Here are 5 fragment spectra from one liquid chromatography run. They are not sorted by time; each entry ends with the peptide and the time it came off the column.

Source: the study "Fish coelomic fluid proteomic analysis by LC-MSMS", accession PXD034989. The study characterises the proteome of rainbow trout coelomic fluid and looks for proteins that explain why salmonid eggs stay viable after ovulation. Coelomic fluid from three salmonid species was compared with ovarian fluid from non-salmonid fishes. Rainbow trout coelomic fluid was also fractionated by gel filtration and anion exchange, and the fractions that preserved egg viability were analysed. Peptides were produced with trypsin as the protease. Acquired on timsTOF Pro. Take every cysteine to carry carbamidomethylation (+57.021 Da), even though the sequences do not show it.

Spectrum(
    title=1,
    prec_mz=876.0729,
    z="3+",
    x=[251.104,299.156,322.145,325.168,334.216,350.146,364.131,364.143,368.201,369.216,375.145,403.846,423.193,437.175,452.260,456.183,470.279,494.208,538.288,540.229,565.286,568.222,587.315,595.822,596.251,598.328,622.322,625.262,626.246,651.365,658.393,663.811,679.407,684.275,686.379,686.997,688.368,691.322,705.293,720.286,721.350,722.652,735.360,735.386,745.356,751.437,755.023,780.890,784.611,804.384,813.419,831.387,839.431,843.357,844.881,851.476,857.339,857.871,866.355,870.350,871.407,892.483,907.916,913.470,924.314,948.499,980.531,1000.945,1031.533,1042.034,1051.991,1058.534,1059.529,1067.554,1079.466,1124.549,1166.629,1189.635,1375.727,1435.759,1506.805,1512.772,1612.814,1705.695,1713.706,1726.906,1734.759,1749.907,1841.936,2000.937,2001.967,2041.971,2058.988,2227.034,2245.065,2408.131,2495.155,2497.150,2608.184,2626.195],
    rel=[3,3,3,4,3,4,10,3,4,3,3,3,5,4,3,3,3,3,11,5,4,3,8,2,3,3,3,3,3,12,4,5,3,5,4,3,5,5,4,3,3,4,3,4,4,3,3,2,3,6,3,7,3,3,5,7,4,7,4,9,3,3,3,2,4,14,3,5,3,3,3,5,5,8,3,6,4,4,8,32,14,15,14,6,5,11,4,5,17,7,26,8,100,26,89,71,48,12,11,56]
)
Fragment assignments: y4 470.279 | y5 598.328 | y6 735.386 | y6++ 368.201 | y9 948.499 | y11 1189.635 | y12 1375.727 | y12++ 688.368 | y13 1512.772 | y15 1726.906 | y16 1841.936 | y17 2001.967 | y18 2058.988 | y19 2245.065 | y20 2408.131 | y21 2495.155 | b4 568.222 | b10++ 626.246 | y4-H2O 452.260 | y10-H2O 1058.534 | y10-NH3 1059.529 | y18-NH3 2041.971 | y19-H2O 2227.034 | b3-H2O 364.131 | a4 540.229 | precursor 2626.195 | int SY 251.104 | int YW 350.146 | int HWIQ 565.286
Ranking:
1) MSYWGCDLTHWIQGGVHQHSVK [0.99]
RT: 69.7 min

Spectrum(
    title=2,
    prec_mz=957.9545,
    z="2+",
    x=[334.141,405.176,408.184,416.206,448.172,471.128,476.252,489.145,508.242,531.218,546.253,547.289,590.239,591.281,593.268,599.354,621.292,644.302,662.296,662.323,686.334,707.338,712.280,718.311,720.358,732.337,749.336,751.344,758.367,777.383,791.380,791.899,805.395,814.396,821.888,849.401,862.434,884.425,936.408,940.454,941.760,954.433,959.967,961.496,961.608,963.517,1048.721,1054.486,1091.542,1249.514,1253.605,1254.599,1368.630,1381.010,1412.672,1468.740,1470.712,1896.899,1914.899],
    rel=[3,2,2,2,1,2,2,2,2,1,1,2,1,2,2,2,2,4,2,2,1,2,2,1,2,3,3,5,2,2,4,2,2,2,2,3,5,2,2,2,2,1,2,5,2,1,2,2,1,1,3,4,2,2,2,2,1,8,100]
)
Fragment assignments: y4 547.289 | y6 749.336 | y7 862.434 | y8 961.496 | y14++ 791.380 | y16++ 884.425 | b3 334.141 | b6 591.281 | b7 662.323 | b9 954.433 | b12 1253.605 | b13 1368.630 | b7-H2O 644.302 | b9-H2O 936.408 | b12 isotope 1254.599
Ranking:
1) FADLGSAYEVLSDDEKR [0.99]
RT: 67.0 min

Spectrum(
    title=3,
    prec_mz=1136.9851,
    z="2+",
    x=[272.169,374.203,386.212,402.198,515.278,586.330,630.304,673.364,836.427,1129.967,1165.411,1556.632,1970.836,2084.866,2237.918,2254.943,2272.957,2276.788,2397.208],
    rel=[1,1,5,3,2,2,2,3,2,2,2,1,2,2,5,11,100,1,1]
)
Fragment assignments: y2 272.169 | y3 386.212 | y5 586.330 | y6 673.364 | y7 836.427 | y13 1556.632 | y17 1970.836 | y18 2084.866 | b4 402.198 | b5 515.278 | b6 630.304 | a4 374.203 | precursor 2272.957
Ranking:
1) STNVLDSTCNDDDYSSINPR [0.99]
RT: 49.7 min

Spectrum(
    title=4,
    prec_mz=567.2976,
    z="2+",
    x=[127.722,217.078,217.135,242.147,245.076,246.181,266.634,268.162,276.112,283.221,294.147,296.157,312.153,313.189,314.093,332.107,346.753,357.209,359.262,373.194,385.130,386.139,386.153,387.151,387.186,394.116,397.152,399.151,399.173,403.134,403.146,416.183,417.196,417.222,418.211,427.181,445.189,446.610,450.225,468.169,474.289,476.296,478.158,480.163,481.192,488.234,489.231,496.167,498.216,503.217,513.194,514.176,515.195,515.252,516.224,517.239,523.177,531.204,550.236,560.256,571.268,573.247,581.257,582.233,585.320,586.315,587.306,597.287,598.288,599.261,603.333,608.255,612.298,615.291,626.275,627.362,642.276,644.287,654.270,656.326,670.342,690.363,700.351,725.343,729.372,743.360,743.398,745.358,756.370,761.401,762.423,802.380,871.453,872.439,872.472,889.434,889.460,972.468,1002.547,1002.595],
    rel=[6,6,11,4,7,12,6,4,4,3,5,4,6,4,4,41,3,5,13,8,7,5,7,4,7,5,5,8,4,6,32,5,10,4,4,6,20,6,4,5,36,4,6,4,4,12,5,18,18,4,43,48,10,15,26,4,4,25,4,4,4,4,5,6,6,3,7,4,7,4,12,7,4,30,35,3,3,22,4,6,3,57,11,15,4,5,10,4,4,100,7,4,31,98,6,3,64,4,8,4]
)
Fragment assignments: y2 246.181 | y3 359.262 | y4 474.289 | y5 603.333 | y6 690.363 | y7 761.401 | y8 889.460 | y9 1002.547 | b3 373.194 | y5-H2O 585.320 | y5-NH3 586.315 | y7-H2O 743.398 | y8-H2O 871.453 | y8-NH3 872.439 | a2 217.135 | int IQA 313.189 | int SED 332.107 | int ASED 403.146 | int SEDL 445.189
Ranking:
1) MIQASEDLVK [0.99]
RT: 37.0 min

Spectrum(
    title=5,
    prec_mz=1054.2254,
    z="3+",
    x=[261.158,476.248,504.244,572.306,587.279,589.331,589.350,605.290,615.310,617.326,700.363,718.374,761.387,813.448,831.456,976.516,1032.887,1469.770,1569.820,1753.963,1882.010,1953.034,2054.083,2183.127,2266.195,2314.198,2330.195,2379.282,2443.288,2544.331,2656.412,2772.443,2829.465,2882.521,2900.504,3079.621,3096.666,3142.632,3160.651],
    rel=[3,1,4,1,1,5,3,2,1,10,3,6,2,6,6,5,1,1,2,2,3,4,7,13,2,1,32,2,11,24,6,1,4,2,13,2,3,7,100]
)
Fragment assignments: y5 589.350 | y11++ 615.310 | y13++ 700.363 | y15 1569.820 | y17 1753.963 | y18 1882.010 | y19 1953.034 | y20 2054.083 | y21 2183.127 | y22 2330.195 | y23 2443.288 | y24 2544.331 | y26 2772.443 | y27 2829.465 | y28 2900.504 | b2 261.158 | b5 504.244 | b6 617.326 | b7 718.374 | b8 831.456 | y22-CH4SO 2266.195 | y23-CH4SO 2379.282 | b8-H2O 813.448 | a5 476.248 | a6 589.331 | precursor-CH4SO+++ 1032.887 | precursor 3160.651
Ranking:
1) FLAGDITIFETAQALVAAVHM(+15.99)VAADLETVK [0.99]
RT: 104.3 min